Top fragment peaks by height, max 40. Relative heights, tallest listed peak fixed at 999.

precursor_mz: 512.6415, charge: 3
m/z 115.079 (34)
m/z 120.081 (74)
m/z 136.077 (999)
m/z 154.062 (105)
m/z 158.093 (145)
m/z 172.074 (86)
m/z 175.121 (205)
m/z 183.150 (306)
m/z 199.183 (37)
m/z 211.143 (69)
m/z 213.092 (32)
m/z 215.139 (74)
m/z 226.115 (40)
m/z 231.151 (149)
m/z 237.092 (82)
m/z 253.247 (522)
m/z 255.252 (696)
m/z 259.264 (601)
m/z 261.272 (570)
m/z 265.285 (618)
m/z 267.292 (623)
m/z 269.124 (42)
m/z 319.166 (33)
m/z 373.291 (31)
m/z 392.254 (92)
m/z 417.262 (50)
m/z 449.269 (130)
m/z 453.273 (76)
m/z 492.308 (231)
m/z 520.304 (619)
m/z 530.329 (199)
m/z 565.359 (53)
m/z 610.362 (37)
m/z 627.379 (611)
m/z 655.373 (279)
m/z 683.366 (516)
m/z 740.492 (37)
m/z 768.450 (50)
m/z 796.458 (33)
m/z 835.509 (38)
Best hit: (+304.21)-SGAYLIPLLER
Confidence in the match: 0.99
Molecular formula: C65[13C]7H119N15[15N]2O19
Bonds covered: 8 of 10
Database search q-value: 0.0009
Protein match: Probable ATP-dependent RNA helicase DDX6 (Ddx6, G3I5T3)
Protein positions: 147-157
Neutral mass: 1534.903 Da
Identified fragments:
136.077 → immonium Y
158.093 → y1-NH3
175.121 → y1
183.150 → internal IP-CO
211.143 → internal IP
392.254 → b1
449.269 → b2
453.273 → internal PLLE
492.308 → a3
520.304 → b3
530.329 → y4
610.362 → y5-NH3
627.379 → y5
655.373 → a4
683.366 → b4
796.458 → b5

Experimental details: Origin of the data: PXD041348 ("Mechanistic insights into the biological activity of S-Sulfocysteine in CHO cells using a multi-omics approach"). Material from Cricetulus griseus was analysed. Sample details: run type: fraction series; strain: CHO-K1 GS; material: cells; extract: tryptic peptides, high pH reversed-phase fraction; fraction: fraction 3. The proteins had been digested by trypsin. What were the spectra measured on? timsTOF Pro.